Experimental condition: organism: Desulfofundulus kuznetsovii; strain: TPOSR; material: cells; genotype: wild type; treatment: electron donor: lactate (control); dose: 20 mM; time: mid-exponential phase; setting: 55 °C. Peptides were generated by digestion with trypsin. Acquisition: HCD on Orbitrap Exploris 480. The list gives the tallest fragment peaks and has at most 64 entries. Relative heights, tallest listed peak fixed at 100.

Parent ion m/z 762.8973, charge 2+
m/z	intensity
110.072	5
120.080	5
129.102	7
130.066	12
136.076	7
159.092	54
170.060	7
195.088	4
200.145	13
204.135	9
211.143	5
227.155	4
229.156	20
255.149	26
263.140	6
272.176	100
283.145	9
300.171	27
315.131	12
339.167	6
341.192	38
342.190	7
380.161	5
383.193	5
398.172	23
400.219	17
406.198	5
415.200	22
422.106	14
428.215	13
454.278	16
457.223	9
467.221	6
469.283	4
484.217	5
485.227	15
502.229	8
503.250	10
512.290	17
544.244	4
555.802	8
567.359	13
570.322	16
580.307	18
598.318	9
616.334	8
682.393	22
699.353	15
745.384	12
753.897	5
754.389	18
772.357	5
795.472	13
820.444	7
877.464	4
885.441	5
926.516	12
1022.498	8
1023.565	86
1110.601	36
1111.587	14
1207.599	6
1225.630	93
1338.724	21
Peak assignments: 204.135 [y2], 341.192 [y3], 454.278 [y4], 567.359 [y5], 682.393 [y6], 795.472 [y7], 926.516 [y8], 1023.565 [y9], 512.290 [y9++], 1110.601 [y10], 555.802 [y10++], 1225.630 [y11], 1338.724 [y12], 300.171 [b2], 415.200 [b3], 502.229 [b4], 129.102 [y1-H2O], 1207.599 [y11-H2O], 484.217 [b4-H2O], 272.176 [a2], 753.897 [parent-H2O++], 754.389 [parent-NH3++], 195.088 [int. HG], 110.072 [H immonium], 159.092 [W immonium]
Top candidate: WLDSPMIDIIHGK
Confidence: firm
Alternative assignments: -
Matched intensity: 62%
Cleavages seen: 11 of 12
Peptide ends: one end was not made by the enzyme
Stretches of unproven order: G12-K13